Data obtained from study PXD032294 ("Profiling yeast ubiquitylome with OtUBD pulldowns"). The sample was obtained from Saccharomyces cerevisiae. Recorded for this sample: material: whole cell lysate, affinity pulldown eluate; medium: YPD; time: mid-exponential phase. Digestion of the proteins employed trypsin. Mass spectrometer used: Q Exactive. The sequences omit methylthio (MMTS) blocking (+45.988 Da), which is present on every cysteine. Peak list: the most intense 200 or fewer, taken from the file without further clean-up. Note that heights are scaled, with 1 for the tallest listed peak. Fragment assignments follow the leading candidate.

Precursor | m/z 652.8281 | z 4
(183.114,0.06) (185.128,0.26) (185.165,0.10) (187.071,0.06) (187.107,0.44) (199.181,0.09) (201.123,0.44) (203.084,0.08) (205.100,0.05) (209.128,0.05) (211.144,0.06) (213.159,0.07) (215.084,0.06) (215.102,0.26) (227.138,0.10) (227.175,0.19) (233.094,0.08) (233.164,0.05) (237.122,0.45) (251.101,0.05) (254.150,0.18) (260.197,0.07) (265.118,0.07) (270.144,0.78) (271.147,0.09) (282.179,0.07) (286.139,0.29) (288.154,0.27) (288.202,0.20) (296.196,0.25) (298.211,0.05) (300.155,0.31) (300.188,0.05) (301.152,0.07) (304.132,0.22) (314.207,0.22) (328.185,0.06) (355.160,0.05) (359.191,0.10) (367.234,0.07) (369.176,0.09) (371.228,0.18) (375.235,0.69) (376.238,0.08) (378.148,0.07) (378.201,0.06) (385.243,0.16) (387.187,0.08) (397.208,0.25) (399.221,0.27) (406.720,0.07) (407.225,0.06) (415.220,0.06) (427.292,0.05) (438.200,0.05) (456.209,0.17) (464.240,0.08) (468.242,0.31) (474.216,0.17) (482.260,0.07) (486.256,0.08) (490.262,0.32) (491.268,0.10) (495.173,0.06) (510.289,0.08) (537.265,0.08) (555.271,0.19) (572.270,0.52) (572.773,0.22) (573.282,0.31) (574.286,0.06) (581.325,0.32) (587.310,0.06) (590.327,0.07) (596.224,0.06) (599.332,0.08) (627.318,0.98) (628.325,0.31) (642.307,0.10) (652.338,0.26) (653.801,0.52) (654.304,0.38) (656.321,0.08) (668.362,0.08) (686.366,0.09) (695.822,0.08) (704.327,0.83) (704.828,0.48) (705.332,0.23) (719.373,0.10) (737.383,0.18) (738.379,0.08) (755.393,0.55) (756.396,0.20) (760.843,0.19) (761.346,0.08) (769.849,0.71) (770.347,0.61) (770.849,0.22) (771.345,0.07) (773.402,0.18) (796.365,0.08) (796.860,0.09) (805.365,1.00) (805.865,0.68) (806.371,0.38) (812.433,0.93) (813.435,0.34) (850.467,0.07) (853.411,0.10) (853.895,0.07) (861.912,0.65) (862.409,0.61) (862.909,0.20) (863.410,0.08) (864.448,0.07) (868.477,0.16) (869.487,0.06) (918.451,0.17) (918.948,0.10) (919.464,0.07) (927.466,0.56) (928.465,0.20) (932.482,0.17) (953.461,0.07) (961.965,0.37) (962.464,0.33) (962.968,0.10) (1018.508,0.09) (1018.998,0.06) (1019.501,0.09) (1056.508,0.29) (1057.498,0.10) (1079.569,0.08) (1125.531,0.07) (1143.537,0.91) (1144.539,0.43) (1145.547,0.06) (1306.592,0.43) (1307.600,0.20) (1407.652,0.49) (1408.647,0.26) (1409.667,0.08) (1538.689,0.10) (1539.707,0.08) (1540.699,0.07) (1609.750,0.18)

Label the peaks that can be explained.
288.20,y2 +LR
375.24,y3 +S
490.26,y4 +D
627.32,y5 +H
812.43,y7 +GK
406.72,y7++
927.47,y8 +N[Deamidated]
464.24,y8++
1056.51,y9 +E
1143.54,y10 +S
572.27,y10++
1306.59,y11 +Y
1407.65,y12 +T
704.33,y12++
1538.69,y13 +M
769.85,y13++
1609.75,y14 +A
805.37,y14++
861.91,y15++ +L
918.45,y16++ +I
961.97,y17++ +S
1018.51,y18++ +L
288.15,b3 +SSL
359.19,b4 +A
474.22,b5 +D
573.28,b6 +V
686.37,b7 +L
773.40,b8 +S
237.12,y4-NH3++
1125.53,y10-H2O
695.82,y12-NH3++
760.84,y13-H2O++
796.37,y14-H2O++
796.86,y14-NH3++
953.46,y17-NH3++
270.14,b3-H2O
456.21,b5-H2O
555.27,b6-H2O
668.36,b7-H2O
755.39,b8-H2O
868.48,b9-H2O
183.11,internal-SL-H2O
185.13,internal-LA
185.17,internal-VL-CO
187.07,internal-AD
187.11,internal-DV-CO
199.18,internal-IL-CO
201.12,internal-SL
203.08,internal-AM
205.10,internal-MT-CO
213.16,internal-VL
215.08,internal-MT-H2O
215.10,internal-DV
227.18,internal-IL
233.09,internal-MT
251.10,internal-YS
265.12,internal-TY
286.14,internal-ADV
296.20,internal-LSI-H2O
298.21,internal-ILA
300.16,internal-LAD
301.15,internal-N[Deamidated]GK
304.13,internal-AMT
314.21,internal-LSI
328.19,internal-DVL
385.24,internal-SILA
387.19,internal-SLAD
399.22,internal-LADV
415.22,internal-DVLS
427.29,internal-LSIL
495.17,internal-YSEN[Deamidated]
271.15,b3-H2O isotope
376.24,y3 isotope
407.23,y7++ isotope
491.27,y4 isotope
572.77,y10++ isotope
574.29,b6 isotope
628.33,y5 isotope
704.83,y12++ isotope
705.33,y12++ 2nd isotope
756.40,b8-H2O isotope
761.35,y13-H2O++ isotope
770.35,y13++ isotope
770.85,y13++ 2nd isotope
771.35,y13++ 3rd isotope
805.87,y14++ isotope
806.37,y14++ 2nd isotope
813.44,y7 isotope
862.41,y15++ isotope
862.91,y15++ 2nd isotope
863.41,y15++ 3rd isotope
869.49,b9-H2O isotope
918.95,y16++ isotope
928.47,y8 isotope
962.46,y17++ isotope
962.97,y17++ 2nd isotope
1144.54,y10 isotope
1145.55,y10 2nd isotope
1307.60,y11 isotope
1408.65,y12 isotope

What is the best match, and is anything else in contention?
SSLADVLSILAMTYSEN[Deamidated]GKHDSLR (confidence 99%)

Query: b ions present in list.
b3, b4, b5, b6, b7 and b8.

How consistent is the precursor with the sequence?
The expected m/z is 652.8285, making the error -0.7 ppm.

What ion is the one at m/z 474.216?
m/z 474.216 represents b5, namely the first 5 residues (SSLAD), charge 1+.

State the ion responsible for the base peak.
It is y14++ at m/z 805.365: the last 14 residues (AMTYSENGKHDSLR), charge 2+.